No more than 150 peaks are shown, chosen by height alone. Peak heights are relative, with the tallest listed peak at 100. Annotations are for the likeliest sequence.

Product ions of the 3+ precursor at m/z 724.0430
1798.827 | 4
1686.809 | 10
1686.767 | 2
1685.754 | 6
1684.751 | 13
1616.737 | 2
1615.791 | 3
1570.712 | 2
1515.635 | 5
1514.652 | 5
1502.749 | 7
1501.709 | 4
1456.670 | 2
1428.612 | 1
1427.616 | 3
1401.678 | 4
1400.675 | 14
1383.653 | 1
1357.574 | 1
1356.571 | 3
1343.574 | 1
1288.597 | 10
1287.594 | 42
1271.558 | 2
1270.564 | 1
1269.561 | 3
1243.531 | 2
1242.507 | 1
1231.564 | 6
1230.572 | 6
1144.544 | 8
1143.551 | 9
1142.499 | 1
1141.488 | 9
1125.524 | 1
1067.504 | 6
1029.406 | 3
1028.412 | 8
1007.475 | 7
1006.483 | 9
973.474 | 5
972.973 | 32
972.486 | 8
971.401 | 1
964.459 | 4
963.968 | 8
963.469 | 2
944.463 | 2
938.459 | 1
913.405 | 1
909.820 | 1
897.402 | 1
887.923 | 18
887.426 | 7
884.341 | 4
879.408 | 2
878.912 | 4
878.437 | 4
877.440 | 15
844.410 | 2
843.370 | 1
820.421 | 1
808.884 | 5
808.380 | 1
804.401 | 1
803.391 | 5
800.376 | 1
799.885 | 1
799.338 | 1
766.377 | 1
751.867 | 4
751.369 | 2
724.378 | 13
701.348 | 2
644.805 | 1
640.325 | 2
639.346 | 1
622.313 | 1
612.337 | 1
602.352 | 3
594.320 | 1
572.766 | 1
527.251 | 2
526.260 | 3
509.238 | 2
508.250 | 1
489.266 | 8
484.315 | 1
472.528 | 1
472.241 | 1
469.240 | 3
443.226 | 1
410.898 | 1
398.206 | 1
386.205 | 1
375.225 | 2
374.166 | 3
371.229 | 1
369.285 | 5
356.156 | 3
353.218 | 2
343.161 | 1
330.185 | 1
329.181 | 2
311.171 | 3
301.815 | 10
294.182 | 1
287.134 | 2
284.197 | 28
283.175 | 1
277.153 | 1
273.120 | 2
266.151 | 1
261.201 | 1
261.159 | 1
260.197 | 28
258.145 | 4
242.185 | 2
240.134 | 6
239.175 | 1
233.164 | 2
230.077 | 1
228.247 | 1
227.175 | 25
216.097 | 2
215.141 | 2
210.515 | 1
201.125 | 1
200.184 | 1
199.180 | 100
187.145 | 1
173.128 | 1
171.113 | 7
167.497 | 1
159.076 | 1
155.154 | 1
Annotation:
260.197 → y2
375.225 → y3
489.266 → y4
602.352 → y5
820.421 → y6
877.440 → y7
1006.483 → y8
1143.551 → y9
1230.572 → y10
1287.594 → y11
1400.675 → y12
1501.709 → y13
751.369 → y13++
1615.791 → y14
808.380 → y14++
1686.809 → y15
887.426 → y16++
972.486 → y18++
227.175 → b2
284.197 → b3
484.315 → b5
242.185 → y2-H2O
472.241 → y4-NH3
803.391 → y6-NH3
1125.524 → y9-H2O
1383.653 → y12-NH3
799.885 → y14-NH3++
878.912 → y16-NH3++
963.469 → y18-H2O++
963.968 → y18-NH3++
199.180 → a2
159.076 → internal SA
171.113 → internal IG
173.128 → internal LS-CO
187.145 → internal TL-CO
201.125 → internal LS
215.141 → internal TL
216.097 → internal NT
230.077 → internal ND
240.134 → internal GLS-H2O
258.145 → internal GLS
273.120 → internal SAN
287.134 → internal ANT
311.171 → internal NTL-H2O
329.181 → internal NTL
343.161 → internal IND
371.229 → internal IGLS
374.166 → internal SANT
386.205 → internal LSAN
200.184 → a2 isotope
261.201 → y2 isotope
330.185 → internal NTL isotope
804.401 → y6-NH3 isotope
878.437 → y7 isotope
879.408 → y16-NH3++ isotope
1231.564 → y10 isotope
1288.597 → y11 isotope
1401.678 → y12 isotope
Best hit: LIGLSANTLGSHEGW(diox)INDIK
ID confidence: 0.90
Mods: dioxidation on W15
Molecular formula: C95H152N26O32
Intensity explained: 62%
Bonds covered: 17 of 19
Protein match: Thioredoxin domain-containing protein (SMACR_07435, A0A8S8ZLW2)
Protein positions: 73-92
Organism: Sordaria macrospora
Order not shown by the fragments: I19-K20

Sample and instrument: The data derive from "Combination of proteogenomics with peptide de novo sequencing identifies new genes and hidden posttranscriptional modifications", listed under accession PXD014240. The sample under study is from Sordaria macrospora. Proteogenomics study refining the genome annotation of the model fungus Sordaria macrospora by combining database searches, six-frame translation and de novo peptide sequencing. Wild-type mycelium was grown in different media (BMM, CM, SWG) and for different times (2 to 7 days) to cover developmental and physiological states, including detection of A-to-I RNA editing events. The sample: strain: R19027 (wild type); genotype: wild type; genome: PRJNA391581; material: mycelium; time: 7 days; medium: BMM liquid medium; method: trypsin digestion, pH 8. Digestion was done with trypsin.